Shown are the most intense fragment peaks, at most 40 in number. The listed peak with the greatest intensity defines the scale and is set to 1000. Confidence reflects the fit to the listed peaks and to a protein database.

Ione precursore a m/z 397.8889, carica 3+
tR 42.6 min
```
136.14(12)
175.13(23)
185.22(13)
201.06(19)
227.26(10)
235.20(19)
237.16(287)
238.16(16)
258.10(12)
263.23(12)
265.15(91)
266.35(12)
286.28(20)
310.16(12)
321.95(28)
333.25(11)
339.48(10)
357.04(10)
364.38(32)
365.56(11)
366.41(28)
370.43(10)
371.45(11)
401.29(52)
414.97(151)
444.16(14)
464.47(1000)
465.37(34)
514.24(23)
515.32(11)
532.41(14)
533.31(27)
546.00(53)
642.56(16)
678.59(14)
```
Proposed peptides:
1. TYVWKIPER (99%)
Formula: C57H86N14O14
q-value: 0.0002
Stretches of unproven order: P7-E8
Peaks accounted for:
mz,ion
175.13,y1
237.16,a2
265.15,b2
321.95,y5(2+)
401.29,y3
414.97,y6(2+)
464.47,y7(2+)
514.24,y4
515.32,y4 isotope
546.00,y8(2+)

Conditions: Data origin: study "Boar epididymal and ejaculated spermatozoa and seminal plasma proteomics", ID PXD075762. Sample origin: Sus scrofa domesticus. Conditions of this sample: strain: Pietrain; material: ejaculated spermatozoa; health: mature fertile; fraction: gel band 3; extract: SDS extraction, SDS-PAGE in-gel tryptic digest. Digestion of the proteins employed trypsin. The instrument in this experiment was LTQ Orbitrap Velos; ions were fragmented by CID. The fragment scans are low resolution (about ±0.5 m/z).